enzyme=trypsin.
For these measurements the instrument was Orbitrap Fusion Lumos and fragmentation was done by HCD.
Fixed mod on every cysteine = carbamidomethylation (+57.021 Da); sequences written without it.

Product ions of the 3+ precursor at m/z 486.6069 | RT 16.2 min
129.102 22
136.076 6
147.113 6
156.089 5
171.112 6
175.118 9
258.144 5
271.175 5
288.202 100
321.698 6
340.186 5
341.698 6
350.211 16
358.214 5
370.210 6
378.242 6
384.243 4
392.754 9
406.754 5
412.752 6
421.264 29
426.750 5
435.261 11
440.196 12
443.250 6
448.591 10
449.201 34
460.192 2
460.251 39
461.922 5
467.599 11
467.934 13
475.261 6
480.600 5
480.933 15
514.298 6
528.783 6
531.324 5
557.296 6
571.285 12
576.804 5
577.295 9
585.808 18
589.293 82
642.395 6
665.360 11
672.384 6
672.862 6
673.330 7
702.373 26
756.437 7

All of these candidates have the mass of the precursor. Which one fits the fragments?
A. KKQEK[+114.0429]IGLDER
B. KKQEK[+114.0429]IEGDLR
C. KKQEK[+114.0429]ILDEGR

KKQEK[+114.0429]IEGDLR, listed as B. Looking at matched b and y ions, we get 8 for A, 11 for B and 8 for C.

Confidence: 95%
Lower-ranked matches: KK[+114.0429]QEKIEGDLR - 5%
Ions assigned (best match): y1 +R = 175.118 | y2 +L = 288.202 | y4 +GD = 460.251 | y5 +E = 589.293 | y6 +I = 702.373 | y10 2+ = 665.360 | b2 2+ +KK = 129.102 | b4 +QE = 514.298 | b5 +K[+114.0429] = 756.437 | b6 2+ +I = 435.261 | b9 2+ +EGD = 585.808 | y2-NH3 = 271.175 | y5-H2O = 571.285 | b5-NH3 2+ = 370.210 | b6-NH3 2+ = 426.750 | b9-H2O 2+ = 576.804 | b9-NH3 2+ = 577.295 | prec-H2O 3+ = 480.600 | prec-NH3 3+ = 480.933